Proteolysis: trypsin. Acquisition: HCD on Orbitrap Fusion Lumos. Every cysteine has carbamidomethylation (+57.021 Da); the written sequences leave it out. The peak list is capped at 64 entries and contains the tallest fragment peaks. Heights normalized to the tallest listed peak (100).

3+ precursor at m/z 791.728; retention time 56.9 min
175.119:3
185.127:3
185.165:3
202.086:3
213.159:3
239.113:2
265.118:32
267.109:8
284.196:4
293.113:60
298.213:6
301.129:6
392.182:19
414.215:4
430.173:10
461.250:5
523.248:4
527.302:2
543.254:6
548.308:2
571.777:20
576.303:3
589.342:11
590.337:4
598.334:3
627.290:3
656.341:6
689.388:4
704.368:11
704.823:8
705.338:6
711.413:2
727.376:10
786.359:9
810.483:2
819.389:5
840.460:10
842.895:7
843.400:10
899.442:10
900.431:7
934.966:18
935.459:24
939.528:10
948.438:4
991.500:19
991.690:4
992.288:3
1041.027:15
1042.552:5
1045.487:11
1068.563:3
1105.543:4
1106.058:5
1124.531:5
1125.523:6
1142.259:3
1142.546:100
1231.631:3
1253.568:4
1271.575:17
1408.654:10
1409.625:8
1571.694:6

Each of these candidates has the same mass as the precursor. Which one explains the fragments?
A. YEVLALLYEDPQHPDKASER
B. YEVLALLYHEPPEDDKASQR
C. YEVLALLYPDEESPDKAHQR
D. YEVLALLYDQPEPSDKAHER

Answer: B
Matched b and y fragment ions: 16 for A, 26 for B, 15 for C and 15 for D.

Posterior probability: 0.99
Fragment ions: y1 +R 175.12, y4 +ASQ 461.25, y5 +K 589.34, y6 +D 704.37, y7 +D 819.39, y8 +E 948.44, y9 +P 1045.49, y9 2+ 523.25, y10 +P 1142.55, y10 2+ 571.78, y11 +E 1271.58, y12 +H 1408.65, y12 2+ 704.82, y13 +Y 1571.69, y13 2+ 786.36, y14 2+ +L 842.90, y15 2+ +L 899.44, y16 2+ +A 934.97, y17 2+ +L 991.50, y18 2+ +V 1041.03, y19 2+ +E 1105.54, b2 +YE 293.11, b3 +V 392.18, b5 +LA 576.30, b6 +L 689.39, b10 1231.63, y10-H2O 1124.53, y10-NH3 1125.52, y11-H2O 1253.57, y11-H2O 2+ 627.29, a2 265.12, a5 548.31, internal-LA 185.13, internal-VL-CO 185.17, internal-VL 213.16, internal-HE-CO 239.11, internal-HE 267.11, internal-VLA 284.20, internal-LAL 298.21, internal-YH 301.13, internal-LYH 414.22, internal-YHE 430.17, internal-LYHE 543.25, y14 2+ M+1 843.40, y16 2+ M+1 935.46